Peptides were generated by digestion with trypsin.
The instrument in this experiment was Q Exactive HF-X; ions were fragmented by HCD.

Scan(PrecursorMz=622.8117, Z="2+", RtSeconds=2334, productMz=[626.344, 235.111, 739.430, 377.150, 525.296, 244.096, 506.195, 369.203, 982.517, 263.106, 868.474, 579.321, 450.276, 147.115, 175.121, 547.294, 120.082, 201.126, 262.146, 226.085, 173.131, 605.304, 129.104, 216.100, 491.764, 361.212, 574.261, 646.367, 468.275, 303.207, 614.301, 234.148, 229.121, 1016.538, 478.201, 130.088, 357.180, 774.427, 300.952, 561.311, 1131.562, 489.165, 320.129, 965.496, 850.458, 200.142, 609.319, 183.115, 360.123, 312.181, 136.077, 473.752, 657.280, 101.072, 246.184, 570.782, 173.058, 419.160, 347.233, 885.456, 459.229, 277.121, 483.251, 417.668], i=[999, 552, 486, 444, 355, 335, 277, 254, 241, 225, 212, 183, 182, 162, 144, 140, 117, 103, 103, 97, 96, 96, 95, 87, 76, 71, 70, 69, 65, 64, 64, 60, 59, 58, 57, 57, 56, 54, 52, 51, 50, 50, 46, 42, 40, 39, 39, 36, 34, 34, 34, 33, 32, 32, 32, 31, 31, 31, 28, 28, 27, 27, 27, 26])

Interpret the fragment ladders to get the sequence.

The neutral mass calculated from the precursor m/z 622.8117 and charge 2+ is 1243.609 Da.

y fragments, read from the C-terminus, starting with one water and one proton (19.018):
y1 175.121: +156.103 = R
y2 312.181: +137.060 = H
y3 369.203: +57.022 = G
y4 468.275: +99.072 = V
y5 525.296: +57.021 = G
y6 626.344: +101.048 = T
y7 739.430: +113.086 = L/I
y8 868.474: +129.044 = E
y9 982.517: +114.043 = N
Step from the last y ion to MH+: 262.10 = a gap, perhaps D + F, or M + M

b series, read from the N-terminus, beginning at a proton (1.007):
b2 263.106: +262.099 = a gap, perhaps D + F, or M + M
b3 377.150: +114.044 = N
b4 506.195: +129.045 = E

That gives [gap 262.099]NELTGVGHR; these steps do not settle the rest. Mass does not tell L from I, so L stands for either.

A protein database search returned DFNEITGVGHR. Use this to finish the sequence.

- DF: calculated 262.095, observed 262.099
Whole peptide: calculated 1243.595 Da, measured 1243.609.

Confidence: secure
Fragment matches:
175.121 → y1
312.181 → y2
369.203 → y3
468.275 → y4
525.296 → y5
626.344 → y6
739.430 → y7
868.474 → y8
982.517 → y9
491.764 → y9++
263.106 → b2
377.150 → b3
506.195 → b4
609.319 → y6-NH3
361.212 → y7-H2O++
850.458 → y8-H2O
965.496 → y9-NH3
483.251 → y9-NH3++
360.123 → b3-NH3
489.165 → b4-NH3
235.111 → a2
478.201 → a4
614.301 → precursor-NH3++
216.100 → internal NE-CO
226.085 → internal NE-H2O
244.096 → internal NE
357.180 → internal NEI
120.082 → imm F
Looks chimeric with: LDNQQVWVDK (2+, m/z 622.83): y1 147.115, b2 229.121, y4 547.294, y5 646.367, y6 774.427, y9 1131.562